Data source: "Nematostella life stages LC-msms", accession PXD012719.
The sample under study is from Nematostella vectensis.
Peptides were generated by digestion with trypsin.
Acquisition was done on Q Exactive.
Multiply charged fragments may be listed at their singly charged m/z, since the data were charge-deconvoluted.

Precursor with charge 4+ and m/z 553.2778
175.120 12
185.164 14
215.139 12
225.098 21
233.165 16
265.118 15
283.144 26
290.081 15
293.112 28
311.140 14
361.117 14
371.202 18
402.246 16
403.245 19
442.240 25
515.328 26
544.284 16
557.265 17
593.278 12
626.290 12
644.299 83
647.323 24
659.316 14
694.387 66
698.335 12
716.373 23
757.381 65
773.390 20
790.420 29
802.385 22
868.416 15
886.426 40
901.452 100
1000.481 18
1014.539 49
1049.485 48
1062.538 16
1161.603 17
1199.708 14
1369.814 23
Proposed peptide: VFRPESGQLFYEISDAHSK
Conf.: 0.99
Formula: C100H148N26O31; Monoisotopic mass: 2209.0804 Da; Precursor mass error: +0.8 ppm; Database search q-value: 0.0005; Source protein: Cilia- and flagella-associated protein 52 (NEMVEDRAFT_v1g84810, A7RKM0); Position in protein: 403-421; Precursor neutral mass: 2209.082 Da; Residues the ladder does not order: V1-R3, P4-S6, H17-K19
Annotated peaks: 225.098: internal-HS; 265.118: internal-YE-CO; 283.144: internal-FY-CO; 293.112: internal-YE; 311.140: internal-FY; 371.202: y3; 403.245: b3; 442.240: y4; 557.265: y5; 626.290: y6-H2O; 644.299: y6; 716.373: b6; 757.381: y7; 773.390: b7; 868.416: y8-H2O; 886.426: y8; 901.452: b8; 1014.539: b9; 1049.485: y9; 1161.603: b10